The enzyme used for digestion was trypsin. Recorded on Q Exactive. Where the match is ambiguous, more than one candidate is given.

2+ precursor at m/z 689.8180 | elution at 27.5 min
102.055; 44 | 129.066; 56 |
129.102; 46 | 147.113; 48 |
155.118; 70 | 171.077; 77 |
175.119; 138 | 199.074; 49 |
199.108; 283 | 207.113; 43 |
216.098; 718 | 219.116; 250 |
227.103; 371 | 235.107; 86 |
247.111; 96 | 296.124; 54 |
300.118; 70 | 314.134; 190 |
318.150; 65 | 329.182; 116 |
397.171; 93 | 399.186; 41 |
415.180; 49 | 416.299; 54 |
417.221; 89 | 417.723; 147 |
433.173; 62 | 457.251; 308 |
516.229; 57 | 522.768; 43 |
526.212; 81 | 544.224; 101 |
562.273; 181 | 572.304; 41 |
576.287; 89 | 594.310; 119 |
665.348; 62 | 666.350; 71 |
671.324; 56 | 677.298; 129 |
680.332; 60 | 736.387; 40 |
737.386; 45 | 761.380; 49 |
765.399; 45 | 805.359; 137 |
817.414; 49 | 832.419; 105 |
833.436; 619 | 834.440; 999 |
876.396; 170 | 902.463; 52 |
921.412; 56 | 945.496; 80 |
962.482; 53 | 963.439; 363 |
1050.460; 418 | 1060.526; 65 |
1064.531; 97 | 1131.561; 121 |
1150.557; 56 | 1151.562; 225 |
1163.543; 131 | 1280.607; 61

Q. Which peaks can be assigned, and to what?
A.
y_1	175.119
b_2-NH3	199.074
b_2	216.098
b_3	329.182
b_4-NH3	399.186
y_5	562.273
y_6	677.298
y_7	805.359
y_8	876.396
y_10	1050.460
y_11	1163.543

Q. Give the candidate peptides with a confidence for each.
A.
1. TNLSSAQDSGGWR [very strong]

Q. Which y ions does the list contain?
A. y1, y5, y6, y7, y8, y10 and y11.

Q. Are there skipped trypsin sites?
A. Count: 0.

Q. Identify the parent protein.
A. Glucose-6-phosphate 1-dehydrogenase (zwf, Q0RH17), residues 155 to 167.

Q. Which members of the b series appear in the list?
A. b2 and b3.